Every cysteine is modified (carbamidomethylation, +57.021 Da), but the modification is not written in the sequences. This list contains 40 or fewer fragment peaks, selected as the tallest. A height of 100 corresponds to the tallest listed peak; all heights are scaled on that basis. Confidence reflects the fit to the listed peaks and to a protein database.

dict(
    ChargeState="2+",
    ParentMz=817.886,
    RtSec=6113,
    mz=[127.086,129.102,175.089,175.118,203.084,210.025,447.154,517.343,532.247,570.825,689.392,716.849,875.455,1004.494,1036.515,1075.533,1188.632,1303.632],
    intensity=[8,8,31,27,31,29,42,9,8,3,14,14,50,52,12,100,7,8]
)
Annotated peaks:
175.12 y1
517.34 y4
689.39 y6
875.46 y8
1004.49 y9
1075.53 y10
716.85 y13++
203.08 b2
447.15 b4
175.09 a2
Matches:
* AMEDIAEGEGDLTKR [0.99]
Theoretical neutral mass: 1633.7618 Da; Share of listed intensity explained: 82%; Bond coverage: 8 of 14; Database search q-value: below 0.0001; Protein match: Methyl-accepting chemotaxis protein McpG (mcpG, Q88N45); Location: 305-319; Taxon: Pseudomonas putida; Residues the ladder does not order: A1-M2, E3-D4, G8-E9, G10-D11, L12-K14

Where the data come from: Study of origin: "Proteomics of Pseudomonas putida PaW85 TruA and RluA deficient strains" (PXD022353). The biological material was derived from Pseudomonas putida KT2440. Protease used: trypsin. The spectra were recorded on LTQ Orbitrap XL.